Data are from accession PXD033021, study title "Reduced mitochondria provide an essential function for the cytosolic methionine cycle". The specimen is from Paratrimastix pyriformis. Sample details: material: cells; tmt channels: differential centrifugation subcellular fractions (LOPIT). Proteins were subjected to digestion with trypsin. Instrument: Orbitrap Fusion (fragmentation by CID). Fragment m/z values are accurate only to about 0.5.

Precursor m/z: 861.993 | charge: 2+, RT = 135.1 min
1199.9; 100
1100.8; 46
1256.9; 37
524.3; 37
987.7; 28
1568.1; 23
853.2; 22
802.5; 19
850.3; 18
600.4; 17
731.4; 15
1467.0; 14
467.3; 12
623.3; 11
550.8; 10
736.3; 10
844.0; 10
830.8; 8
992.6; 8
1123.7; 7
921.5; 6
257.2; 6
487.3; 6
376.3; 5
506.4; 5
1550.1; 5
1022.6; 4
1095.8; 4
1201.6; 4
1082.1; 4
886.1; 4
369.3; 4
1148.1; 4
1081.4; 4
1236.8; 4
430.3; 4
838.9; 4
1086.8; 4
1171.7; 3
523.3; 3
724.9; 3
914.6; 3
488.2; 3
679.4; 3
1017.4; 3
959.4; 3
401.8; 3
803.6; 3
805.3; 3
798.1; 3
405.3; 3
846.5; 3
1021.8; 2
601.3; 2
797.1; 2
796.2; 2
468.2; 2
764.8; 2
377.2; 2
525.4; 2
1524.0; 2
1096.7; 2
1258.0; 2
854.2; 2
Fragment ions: 1199.9: b10+; 1100.8: b9+; 1256.9: b11+; 524.3: y5+; 987.7: b8+; 1568.1: b14+; 853.2: parent-H2O++; 802.5: b6+; 600.4: b4+; 731.4: b5+; 1467.0: b13+; 467.3: y4+; 623.3: y6+; 736.3: y7+; 992.6: y10+; 1123.7: y11+; 921.5: y9+; 257.2: y2+; 487.3: b3+; 506.4: y5-H2O+; 1550.1: b14-H2O+; 1236.8: y12+; 1171.7: a10+; 803.6: b6+ iso1; 846.5: y8-H2O+; 601.3: b4+ iso1; 468.2: y4+ iso1; 525.4: y5+ iso1; 1258.0: b11+ iso1
First choice: (+229.16)-GSLLMAGQLVGPLTH - secure
Elemental formula: C74[13C]4H132N19[15N]O21S
Theoretical neutral mass: 1721.9701 Da
Explained intensity: 76%
Bonds covered: 10 of 14
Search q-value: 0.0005
Protein: E3 ubiquitin-protein ligase HERC2 (PAPYR_6903, A0ABQ8UH86)
Precursor neutral mass: 1721.971 Da
Specificity: one end was not made by the enzyme
Stretches of unproven order: G1-L3, G7-Q8, P12-L13